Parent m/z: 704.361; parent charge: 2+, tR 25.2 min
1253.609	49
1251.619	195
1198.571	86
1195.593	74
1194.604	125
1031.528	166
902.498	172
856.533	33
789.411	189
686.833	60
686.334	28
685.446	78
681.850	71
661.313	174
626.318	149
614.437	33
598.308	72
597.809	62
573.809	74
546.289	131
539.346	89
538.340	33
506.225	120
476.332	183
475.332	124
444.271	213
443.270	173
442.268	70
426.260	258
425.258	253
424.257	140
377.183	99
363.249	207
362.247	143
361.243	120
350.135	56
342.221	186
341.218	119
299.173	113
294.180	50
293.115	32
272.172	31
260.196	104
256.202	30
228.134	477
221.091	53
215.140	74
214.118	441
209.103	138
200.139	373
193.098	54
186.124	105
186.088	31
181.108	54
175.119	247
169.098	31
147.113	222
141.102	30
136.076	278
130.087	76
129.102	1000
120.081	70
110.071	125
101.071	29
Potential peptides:
#1 (cam)-VGYELKDEIER	0.80
#2 anything else	0.20
Identified fragments:
ion	m/z
a(1)	129.102
b(2)	214.118
immonium Y	136.076
y(1)	175.119
y(10)	1251.619
y(6)	789.411
y(5)	661.313
y(7)	902.498
y(8)	1031.528
y(10)^2	626.318
y(4)	546.289
y(9)	1194.604
b(4)	506.225
a(2)	186.124
b(3)	377.183
y(9)^2 isotope	598.308
y(9)^2	597.809
internal GYE	350.135
internal GY-CO	193.098
internal GY	221.091
internal YE	293.115

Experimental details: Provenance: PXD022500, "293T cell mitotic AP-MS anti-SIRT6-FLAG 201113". Sample source (organism): Homo sapiens. Experimental condition: strain: HEK293T; material: cells; treatment: paclitaxel (mitotic arrest); time: mitosis; medium: DMEM with 10% fetal bovine serum; extract: anti-FLAG immunoprecipitation, in-gel digest. The digestion used trypsin. These are HCD spectra acquired on Q Exactive HF.